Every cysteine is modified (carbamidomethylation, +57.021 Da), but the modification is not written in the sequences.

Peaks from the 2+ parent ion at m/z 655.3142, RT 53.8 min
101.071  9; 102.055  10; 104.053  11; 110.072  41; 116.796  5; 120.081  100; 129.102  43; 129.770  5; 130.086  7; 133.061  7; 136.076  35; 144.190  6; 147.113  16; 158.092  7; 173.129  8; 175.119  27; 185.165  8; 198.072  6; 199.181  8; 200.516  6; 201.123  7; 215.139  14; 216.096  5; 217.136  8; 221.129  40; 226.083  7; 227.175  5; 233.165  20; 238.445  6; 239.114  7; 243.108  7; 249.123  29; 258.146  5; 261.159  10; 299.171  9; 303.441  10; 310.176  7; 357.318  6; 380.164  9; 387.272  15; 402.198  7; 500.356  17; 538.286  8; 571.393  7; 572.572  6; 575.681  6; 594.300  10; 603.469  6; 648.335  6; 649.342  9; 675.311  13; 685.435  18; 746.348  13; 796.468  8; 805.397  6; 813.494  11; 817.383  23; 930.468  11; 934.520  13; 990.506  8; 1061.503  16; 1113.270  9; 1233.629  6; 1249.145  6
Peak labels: y1 at 147.113; y4 at 402.198; y6 at 675.311; y7 at 746.348; y8 at 817.383; y9 at 930.468; y10 at 1061.503; b2 at 249.123; b3 at 380.164; y1-18 at 129.102; y1-17 at 130.086; a2 at 221.129; imm M at 104.053; imm F at 120.081
Suggested sequence: TFMLAASWN[Ammonia-loss]GTK
Confidence: 0.70
Close rivals: other 0.30

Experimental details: Cleavage enzyme: trypsin. Acquisition was done on Q Exactive HF-X.